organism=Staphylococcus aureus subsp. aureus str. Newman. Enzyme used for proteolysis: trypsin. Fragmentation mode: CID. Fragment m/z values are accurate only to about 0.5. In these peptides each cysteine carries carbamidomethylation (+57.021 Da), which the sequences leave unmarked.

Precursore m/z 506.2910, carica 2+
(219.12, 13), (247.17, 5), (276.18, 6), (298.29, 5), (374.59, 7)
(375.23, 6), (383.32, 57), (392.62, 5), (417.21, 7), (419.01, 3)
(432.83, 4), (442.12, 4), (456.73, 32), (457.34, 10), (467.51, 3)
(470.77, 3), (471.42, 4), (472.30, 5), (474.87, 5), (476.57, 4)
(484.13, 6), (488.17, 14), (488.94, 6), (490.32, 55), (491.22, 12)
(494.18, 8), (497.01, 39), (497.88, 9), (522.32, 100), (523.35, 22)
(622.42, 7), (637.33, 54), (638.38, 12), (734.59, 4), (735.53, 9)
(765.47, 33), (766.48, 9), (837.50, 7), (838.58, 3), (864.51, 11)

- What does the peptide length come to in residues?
  It has 8 residues.

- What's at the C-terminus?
  Arginine, R.

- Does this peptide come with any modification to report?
  Modifications to report: none.

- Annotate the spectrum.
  {"y4": 522.32, "y5": 637.33, "y6": 765.47, "y6(2+)": 383.32, "y7(2+)": 456.73, "b2": 247.17, "b3": 375.23, "b4": 490.32, "b7": 837.50, "b4-18": 472.30, "a2": 219.12, "prec-18(2+)": 497.01, "b4 iso1": 491.22, "y4 iso1": 523.35, "y5 iso1": 638.38, "y6 iso1": 766.48, "b7 iso1": 838.58}

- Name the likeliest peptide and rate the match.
  VFKDPIHR
Confidence in the match: 0.99

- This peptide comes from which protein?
  Uncharacterized protein (NWMN_0575, A0A0H3K6J3), residues 15 to 22.

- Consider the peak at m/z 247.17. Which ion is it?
  m/z 247.17 is due to b2, that is, the first 2 residues (VF), charge 1+.